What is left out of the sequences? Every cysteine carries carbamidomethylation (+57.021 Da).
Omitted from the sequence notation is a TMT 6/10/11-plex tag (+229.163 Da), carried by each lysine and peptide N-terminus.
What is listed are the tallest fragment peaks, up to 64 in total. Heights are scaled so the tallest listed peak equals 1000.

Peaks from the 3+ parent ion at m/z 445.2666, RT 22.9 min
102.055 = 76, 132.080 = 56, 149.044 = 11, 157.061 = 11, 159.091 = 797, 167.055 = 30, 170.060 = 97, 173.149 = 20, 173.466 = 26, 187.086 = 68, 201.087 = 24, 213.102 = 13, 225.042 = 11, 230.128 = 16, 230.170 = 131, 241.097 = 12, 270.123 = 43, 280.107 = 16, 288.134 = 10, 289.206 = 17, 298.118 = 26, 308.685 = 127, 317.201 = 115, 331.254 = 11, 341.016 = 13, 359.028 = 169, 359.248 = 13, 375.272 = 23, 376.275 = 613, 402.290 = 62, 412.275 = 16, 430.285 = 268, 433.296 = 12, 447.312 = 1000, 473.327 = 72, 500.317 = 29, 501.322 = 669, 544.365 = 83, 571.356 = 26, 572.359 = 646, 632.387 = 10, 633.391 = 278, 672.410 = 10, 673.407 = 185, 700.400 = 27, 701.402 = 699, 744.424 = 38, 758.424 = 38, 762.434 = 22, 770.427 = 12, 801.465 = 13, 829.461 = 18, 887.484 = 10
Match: SLAAEWAK (99%)
Theoretical neutral mass: 1332.7807 Da
Cleavages seen: 7 of 7
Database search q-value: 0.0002
Taxon: Chaetomium thermophilum
Order taken from the database: none
Ions assigned: 376.275 y1, 447.312 y2, 633.391 y3, 762.434 y4, 317.201 b1, 430.285 b2, 501.322 b3, 572.359 b4, 701.402 b5, 887.484 b6, 359.248 y1-NH3, 308.685 y3-NH3++, 744.424 y4-H2O, 412.275 b2-H2O, 289.206 a1, 402.290 a2, 473.327 a3, 544.365 a4, 673.407 a5, 201.087 internal AE, 102.055 imm. E, 159.091 imm. W, 230.170 cleaved tag

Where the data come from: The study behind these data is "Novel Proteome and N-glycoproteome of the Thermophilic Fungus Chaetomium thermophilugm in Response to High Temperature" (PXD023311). Species: Thermochaetoides thermophila. Enzymatic digestion was performed using trypsin. Fragment spectra were generated by HCD and measured on Q Exactive Plus.